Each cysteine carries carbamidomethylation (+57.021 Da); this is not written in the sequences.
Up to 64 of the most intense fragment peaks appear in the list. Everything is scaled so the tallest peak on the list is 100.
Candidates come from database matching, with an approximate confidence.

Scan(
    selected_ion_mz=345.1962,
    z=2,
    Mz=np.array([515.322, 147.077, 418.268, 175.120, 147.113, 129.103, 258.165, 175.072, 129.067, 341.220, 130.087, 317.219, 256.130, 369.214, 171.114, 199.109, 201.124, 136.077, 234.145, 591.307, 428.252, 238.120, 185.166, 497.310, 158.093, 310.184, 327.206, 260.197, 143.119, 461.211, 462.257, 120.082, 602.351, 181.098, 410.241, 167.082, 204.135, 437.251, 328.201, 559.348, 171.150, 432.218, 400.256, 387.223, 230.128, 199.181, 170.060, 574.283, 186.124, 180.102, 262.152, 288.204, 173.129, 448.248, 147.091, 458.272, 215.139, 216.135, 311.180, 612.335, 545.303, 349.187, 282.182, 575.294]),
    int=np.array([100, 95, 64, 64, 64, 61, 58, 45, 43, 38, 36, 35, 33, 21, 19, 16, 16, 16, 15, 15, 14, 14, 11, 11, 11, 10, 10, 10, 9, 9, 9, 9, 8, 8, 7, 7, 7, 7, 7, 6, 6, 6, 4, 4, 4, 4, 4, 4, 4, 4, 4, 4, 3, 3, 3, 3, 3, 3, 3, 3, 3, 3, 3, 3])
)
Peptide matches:
  SSPTGLK, probability 99%
Elemental formula: C29H52N8O11 | Precursor mass error: +3.3 ppm | Matched intensity: 65%
Interpreted peaks: y1 147.113, y2 260.197, y3 317.219, y4 418.268, y5 515.322, y5(2+) 258.165, y6 602.351, b2 175.072, y1-18 129.103, y1-17 130.087, y4-18 400.256, y4-17(2+) 201.124, y5-18 497.310, a2 147.077, internal-GL-28 143.119, internal-GL 171.114, internal-PT-18 181.098, internal-PT 199.109, internal-PTG-18 238.120, internal-PTG 256.130, internal-PTGL 369.214

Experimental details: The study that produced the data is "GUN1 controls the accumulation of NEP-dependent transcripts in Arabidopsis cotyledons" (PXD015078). Material from Arabidopsis thaliana was analysed. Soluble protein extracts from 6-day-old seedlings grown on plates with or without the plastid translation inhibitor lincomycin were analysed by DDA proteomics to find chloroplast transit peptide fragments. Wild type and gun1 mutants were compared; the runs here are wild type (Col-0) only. The sample: strain: Col-0; genotype: wild type; material: seedlings (cotyledons); treatment: lincomycin; time: 6 days after sowing; extract: soluble protein fraction. Proteolysis: trypsin. Data were collected on Q Exactive.